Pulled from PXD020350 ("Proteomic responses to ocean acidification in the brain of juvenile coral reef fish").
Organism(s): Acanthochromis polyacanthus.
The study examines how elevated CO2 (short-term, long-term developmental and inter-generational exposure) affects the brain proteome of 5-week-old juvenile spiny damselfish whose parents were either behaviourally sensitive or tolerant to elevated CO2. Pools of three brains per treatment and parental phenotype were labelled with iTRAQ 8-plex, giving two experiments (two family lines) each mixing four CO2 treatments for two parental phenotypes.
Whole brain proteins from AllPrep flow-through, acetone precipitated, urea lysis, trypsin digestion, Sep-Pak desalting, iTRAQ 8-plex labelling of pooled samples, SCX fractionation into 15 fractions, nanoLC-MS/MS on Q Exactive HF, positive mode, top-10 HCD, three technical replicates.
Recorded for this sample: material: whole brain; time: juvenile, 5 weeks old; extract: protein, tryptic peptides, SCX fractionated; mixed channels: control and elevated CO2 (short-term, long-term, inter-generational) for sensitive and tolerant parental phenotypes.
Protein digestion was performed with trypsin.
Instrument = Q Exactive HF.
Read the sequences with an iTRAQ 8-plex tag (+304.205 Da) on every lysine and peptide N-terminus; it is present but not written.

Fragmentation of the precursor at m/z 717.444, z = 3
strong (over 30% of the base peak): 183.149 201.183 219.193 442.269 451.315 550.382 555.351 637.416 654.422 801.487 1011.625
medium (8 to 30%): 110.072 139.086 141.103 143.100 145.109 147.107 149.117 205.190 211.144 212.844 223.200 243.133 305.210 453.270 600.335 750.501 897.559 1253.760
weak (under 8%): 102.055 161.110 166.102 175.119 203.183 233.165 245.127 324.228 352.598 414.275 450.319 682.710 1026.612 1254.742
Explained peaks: y1+ 451.315; y3+ 637.416; b4+ 801.487; b3+ 654.422; b1+ 442.269; b2+ 555.351; y2+ 550.382; b6+ 1011.625; int(PL-CO) 183.149; y4+ 750.501; b8+ 1253.760; whole tag 305.210; int(PL) 211.144; int(PLLE) 453.270; int(LE) 243.133; y5+ 897.559; H immonium 110.072; int(PLLEF) 600.335; y6+ 1026.612; int(PLL) 324.228; E immonium 102.055; a1+ 414.275; int(FP) 245.127
Rank 1: HLVFPLLEFLSVK (confidence 99%)
Molecular formula: C91[13C]14H168N22[15N]2O23; Cleavages seen: 11 of 12; Precursor neutral mass: 2149.310 Da